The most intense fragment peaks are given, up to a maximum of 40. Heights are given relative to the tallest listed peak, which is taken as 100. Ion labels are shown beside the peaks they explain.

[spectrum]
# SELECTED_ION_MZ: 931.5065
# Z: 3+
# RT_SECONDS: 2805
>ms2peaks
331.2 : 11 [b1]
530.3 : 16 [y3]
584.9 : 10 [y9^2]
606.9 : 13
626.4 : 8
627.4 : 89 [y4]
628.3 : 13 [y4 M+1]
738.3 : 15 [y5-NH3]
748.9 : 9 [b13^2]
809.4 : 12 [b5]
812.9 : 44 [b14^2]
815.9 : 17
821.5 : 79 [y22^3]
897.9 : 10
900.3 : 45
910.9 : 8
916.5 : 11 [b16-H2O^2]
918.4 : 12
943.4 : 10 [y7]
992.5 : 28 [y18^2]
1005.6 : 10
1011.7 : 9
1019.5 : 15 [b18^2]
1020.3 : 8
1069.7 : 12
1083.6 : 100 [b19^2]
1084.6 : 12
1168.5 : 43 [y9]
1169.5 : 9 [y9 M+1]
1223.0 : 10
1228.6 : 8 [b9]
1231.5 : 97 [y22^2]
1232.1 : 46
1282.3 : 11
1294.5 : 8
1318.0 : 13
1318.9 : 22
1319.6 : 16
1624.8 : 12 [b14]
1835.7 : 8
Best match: [TMT6plex]-TPPQRPPPQGGPGQPQGMQPPGK[TMT6plex] - 90%
Mods: a TMT 6/10/11-plex tag on the N-terminus and a TMT 6/10/11-plex tag on K23
Chemical formula: C117[13C]8H200N34[15N]2O34S
Monoisotopic mass: 2791.4957 Da
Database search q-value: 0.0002
Species: Homo sapiens
Precursor neutral mass: 2791.498 Da
Residues the ladder does not order: P2-R5, P6-Q9, G10-G13, P15-Q16, G17-M18, P21-K23

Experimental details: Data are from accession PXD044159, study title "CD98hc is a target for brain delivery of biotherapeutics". Organism: Homo sapiens. Digested with trypsin. MS instrument: Orbitrap Fusion | fragmentation: CID. MS2 resolution: low (0.5 m/z tolerance).